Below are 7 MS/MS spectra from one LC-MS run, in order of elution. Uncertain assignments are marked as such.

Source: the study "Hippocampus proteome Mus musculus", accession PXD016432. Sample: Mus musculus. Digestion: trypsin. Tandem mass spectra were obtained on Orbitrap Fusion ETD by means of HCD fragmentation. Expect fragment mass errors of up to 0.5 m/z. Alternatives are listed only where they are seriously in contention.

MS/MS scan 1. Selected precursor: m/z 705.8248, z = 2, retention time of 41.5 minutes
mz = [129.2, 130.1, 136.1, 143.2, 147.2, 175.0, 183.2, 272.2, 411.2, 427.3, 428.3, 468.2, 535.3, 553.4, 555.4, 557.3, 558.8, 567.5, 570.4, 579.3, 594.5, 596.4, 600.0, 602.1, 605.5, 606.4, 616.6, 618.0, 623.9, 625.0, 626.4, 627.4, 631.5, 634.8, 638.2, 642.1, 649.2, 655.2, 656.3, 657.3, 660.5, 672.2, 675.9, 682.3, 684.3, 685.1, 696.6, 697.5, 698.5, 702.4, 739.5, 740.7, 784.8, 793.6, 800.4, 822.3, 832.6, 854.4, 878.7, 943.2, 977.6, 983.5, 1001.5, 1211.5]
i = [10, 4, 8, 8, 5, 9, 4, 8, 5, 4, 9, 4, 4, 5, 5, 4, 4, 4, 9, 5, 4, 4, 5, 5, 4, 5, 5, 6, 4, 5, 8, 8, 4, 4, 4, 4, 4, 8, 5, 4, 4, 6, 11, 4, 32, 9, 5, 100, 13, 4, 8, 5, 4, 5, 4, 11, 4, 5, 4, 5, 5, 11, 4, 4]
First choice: [+43.0058]-RLDEDLAGYC[+57.0215]R
Reliability: strong
Formula: C57H91N19O21S; Cleavages seen: 7 of 10; Protein: 2',3'-cyclic-nucleotide 3'-phosphodiesterase (Cnp, P16330); Location: 102-112
Ion assignments: {"y8": 983.5, "y1": 175.0, "b3": 428.3, "imm(Y)": 136.1, "y6": 739.5, "y5": 626.4, "b5": 672.2, "y7": 854.4, "b3-17": 411.2, "y6 13C": 740.7, "y10^2": 606.4, "y4": 555.4, "b4": 557.3, "y10": 1211.5}

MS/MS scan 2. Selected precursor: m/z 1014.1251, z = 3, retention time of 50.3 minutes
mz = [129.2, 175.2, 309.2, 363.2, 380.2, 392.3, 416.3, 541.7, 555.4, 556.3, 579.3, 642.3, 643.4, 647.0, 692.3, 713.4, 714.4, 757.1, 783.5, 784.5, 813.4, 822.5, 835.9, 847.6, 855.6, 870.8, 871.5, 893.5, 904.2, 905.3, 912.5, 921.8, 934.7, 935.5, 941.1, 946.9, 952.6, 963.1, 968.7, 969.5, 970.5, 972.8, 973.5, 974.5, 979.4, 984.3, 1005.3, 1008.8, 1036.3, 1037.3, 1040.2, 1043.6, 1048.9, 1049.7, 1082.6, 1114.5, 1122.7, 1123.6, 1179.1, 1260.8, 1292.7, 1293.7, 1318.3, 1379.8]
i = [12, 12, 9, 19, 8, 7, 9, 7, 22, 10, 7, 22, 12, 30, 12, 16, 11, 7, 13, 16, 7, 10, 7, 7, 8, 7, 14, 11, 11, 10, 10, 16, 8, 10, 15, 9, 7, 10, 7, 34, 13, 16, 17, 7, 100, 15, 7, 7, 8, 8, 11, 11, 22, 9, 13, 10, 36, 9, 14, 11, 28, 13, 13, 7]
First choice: DGKDYIFEVM[+57.0215]DC[+57.0215]SMPLIGEHQVEDR
Reliability: weak
Not ruled out: DGKDYIFEVMD[+57.0215]C[+57.0215]SMPLIGEHQVEDR - very weak; DGKDYIFEVMDC[+57.0215]SM[+57.0215]PLIGEHQVEDR - very weak
The fragments leave the site open.
Ion assignments (top candidate): {"y8": 969.5, "y11^2": 647.0, "y11": 1292.7, "y6": 783.5, "y11 13C": 1293.7, "y8 13C": 970.5, "y9": 1082.6, "b6": 692.3, "y1": 175.2, "y15^2": 893.5, "y7": 912.5, "b4": 416.3, "y6^2": 392.3, "y9^2": 541.7, "b5": 579.3, "b12-18^2": 757.1, "y14^2": 835.9}

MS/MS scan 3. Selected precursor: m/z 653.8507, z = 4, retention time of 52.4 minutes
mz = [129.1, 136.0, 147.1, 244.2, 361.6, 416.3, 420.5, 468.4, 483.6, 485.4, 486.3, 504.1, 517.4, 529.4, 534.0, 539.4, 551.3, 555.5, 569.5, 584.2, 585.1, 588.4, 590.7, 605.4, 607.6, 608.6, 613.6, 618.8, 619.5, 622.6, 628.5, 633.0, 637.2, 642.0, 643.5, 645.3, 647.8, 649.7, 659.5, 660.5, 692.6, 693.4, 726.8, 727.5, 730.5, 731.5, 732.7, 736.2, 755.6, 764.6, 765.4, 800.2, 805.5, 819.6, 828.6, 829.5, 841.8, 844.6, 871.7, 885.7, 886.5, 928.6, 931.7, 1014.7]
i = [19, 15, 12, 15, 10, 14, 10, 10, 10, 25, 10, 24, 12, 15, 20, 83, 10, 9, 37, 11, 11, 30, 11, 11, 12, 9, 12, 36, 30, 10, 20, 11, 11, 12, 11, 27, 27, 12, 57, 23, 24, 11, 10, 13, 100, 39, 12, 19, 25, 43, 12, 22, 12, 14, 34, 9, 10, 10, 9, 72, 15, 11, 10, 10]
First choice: TKEQASH[+57.0215]LGGAVFSGAGNIAAATGLVK
Reliability: moderate
Ion assignments: {"y8": 730.5, "b18^2": 885.7, "y7": 659.5, "b15^2": 764.6, "y8 13C": 731.5, "b11^2": 569.5, "b12^2": 618.8, "b17^2": 828.6, "y6": 588.4, "b6": 645.3, "b15-18^2": 755.6, "b13^2": 692.6, "y7 13C": 660.5, "b16^2": 800.2, "b10^2 or b16^3": 534.0, "y1-18": 129.1, "b14^2": 736.2, "b4^2": 244.2, "y4": 416.3, "b17-18^2": 819.6, "y1": 147.1, "p-18^4": 649.7, "y5": 517.4, "b7^2": 420.5, "y11": 1014.7}

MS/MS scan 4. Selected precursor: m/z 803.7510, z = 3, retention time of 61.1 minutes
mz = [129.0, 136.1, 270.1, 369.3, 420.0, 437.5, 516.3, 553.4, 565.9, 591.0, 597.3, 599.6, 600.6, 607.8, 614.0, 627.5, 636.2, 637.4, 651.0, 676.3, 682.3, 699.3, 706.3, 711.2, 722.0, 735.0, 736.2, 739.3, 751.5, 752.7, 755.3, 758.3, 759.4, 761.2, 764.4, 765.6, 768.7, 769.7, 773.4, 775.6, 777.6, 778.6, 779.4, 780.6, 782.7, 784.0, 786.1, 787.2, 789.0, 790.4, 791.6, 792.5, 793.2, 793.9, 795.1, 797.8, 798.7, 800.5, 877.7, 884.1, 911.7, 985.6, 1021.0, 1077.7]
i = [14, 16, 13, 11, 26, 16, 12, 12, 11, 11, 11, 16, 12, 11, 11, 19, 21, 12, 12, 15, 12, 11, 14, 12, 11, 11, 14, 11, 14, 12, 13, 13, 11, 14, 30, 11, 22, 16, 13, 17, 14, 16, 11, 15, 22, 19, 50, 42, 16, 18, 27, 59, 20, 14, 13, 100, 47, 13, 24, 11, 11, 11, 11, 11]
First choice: no peptide assigned

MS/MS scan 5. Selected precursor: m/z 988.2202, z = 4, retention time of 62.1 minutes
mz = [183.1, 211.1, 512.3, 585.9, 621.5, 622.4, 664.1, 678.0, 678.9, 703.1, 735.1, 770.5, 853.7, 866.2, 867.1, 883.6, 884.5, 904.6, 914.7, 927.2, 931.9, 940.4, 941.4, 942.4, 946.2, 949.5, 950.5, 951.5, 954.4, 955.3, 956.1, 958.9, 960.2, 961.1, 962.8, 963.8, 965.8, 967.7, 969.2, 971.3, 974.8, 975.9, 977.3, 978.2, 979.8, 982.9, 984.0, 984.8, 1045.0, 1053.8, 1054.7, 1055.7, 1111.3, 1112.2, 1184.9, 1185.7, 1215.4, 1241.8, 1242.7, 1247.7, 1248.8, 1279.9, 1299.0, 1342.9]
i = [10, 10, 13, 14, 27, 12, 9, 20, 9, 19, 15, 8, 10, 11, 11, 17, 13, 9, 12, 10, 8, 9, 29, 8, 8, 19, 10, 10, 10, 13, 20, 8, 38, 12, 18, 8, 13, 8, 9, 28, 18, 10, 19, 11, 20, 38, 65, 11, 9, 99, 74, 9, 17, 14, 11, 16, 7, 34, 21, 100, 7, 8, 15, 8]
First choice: IPPNFEVSHDFAINFDPENPEC[+57.0215]EEISGVIASYRR with an M+1 precursor
Reliability: moderate
Ion assignments: {"y18^2": 1053.8, "y21^2": 1241.8, "b12^2": 678.0, "y15^2 or y23-18^3": 883.6, "y19^2": 1111.3, "y20^2": 1184.9, "a2": 183.1, "b2": 211.1, "y16^2": 940.4, "y13^2": 770.5}

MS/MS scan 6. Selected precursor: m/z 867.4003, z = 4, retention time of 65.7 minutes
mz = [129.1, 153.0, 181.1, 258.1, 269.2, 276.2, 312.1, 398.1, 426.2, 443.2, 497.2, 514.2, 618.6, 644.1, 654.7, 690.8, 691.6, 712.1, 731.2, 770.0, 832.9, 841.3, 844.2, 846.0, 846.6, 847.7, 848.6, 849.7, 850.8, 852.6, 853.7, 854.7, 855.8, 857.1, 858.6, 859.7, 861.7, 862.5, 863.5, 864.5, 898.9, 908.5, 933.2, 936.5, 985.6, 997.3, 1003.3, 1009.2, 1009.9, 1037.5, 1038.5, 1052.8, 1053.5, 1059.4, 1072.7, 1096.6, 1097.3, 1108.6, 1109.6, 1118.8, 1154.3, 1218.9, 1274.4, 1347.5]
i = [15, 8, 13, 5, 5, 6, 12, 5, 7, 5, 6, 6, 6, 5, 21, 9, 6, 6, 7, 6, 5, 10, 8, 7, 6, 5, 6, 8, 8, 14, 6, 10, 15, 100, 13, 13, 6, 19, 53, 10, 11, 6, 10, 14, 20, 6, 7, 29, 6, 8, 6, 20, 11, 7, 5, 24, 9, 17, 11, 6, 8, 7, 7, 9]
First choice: [+43.0058]-HMMAFIEQEANEKAEEIDAKAEEEFNIEK
Reliability: strong
Formula: C148H228N38O54S2; Cleavages seen: 18 of 28
Ion assignments: {"y26^3": 1009.2, "y28^3": 1096.6, "y11^2": 654.7, "y27^3 or y18-18^2": 1052.8, "y25^3": 985.6, "y9": 1108.6, "y1-18": 129.1, "y22^3": 855.8, "y24^3": 936.5, "b1": 181.1, "b2": 312.1, "y23^3": 898.9, "y9 13C": 1109.6, "y16^2": 933.2, "y23^2": 1347.5, "a1": 153.0, "y8": 1037.5, "y20^2": 1154.3, "y17^2": 997.3, "y20^3": 770.0, "y7": 908.5, "y8 13C": 1038.5, "y2": 276.2, "y19^2": 1118.8, "b4": 514.2, "y12^2": 712.1, "b3": 443.2, "y14^2": 832.9}

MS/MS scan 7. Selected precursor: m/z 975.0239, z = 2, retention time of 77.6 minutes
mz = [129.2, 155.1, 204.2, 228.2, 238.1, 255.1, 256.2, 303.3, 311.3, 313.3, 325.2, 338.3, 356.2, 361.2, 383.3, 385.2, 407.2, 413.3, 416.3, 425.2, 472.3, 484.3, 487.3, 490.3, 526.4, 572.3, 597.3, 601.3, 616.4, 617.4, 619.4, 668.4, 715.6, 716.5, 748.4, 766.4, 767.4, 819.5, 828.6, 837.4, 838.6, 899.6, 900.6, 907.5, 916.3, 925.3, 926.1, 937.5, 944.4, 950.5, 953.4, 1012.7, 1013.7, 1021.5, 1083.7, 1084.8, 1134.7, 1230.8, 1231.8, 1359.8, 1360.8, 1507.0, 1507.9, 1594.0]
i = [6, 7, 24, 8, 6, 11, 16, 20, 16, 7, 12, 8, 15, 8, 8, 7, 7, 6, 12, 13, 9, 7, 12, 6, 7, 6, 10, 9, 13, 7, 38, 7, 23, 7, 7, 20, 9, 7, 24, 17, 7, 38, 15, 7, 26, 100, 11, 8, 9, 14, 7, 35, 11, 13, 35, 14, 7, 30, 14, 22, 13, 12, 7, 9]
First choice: [+43.0058]-GPGTSFEFALAIVEALVGK
Reliability: moderate
Ion assignments: {"y18^2": 925.3, "y9": 899.6, "y10": 1012.7, "y11": 1083.7, "y12": 1230.8, "y8": 828.6, "y2": 204.2, "y7": 715.6, "y13": 1359.8, "y3": 303.3, "b4": 356.2, "y9 13C": 900.6, "y12 13C": 1231.8, "y11 13C": 1084.8, "y13 13C": 1360.8, "y6": 616.4, "b5-18": 425.2, "y5": 487.3, "y14": 1507.0, "y4": 416.3, "y10 13C": 1013.7, "b3": 255.1, "y15": 1594.0, "b9": 937.5, "b4-18": 338.3, "y7 13C": 716.5, "y6 13C": 617.4, "y14 13C": 1507.9, "b6-18": 572.3, "y1-18": 129.2, "b3-17": 238.1}